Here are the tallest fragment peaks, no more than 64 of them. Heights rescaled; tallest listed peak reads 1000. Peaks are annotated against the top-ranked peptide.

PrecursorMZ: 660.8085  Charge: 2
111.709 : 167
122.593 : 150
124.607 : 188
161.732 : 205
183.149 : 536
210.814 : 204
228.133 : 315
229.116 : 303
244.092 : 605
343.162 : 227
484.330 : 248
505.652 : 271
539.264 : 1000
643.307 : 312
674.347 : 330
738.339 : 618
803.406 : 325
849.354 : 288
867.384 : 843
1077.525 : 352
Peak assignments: 738.34 (y6+), 867.38 (y7+), 1077.53 (y9+), 539.26 (y9++), 244.09 (b2+), 674.35 (y6-CH4SO+), 229.12 (int. EV)
Proposed peptide: ENPLETEVM(ox)SR, probability 90%
PTMs: oxidation on M9
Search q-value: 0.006
Stretches of unproven order: E1-N2, P3-L4, T6-R11

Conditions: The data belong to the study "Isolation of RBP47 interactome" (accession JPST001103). Organism: Arabidopsis thaliana. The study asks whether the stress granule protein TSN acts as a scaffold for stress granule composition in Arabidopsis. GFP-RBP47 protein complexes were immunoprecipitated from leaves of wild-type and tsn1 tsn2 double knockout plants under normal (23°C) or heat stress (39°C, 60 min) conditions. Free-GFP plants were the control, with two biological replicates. Sample details: material: leaf; extract: anti-GFP immunoprecipitate, on-bead tryptic digest. Digestion enzyme: trypsin. Instrument of acquisition: LTQ Orbitrap.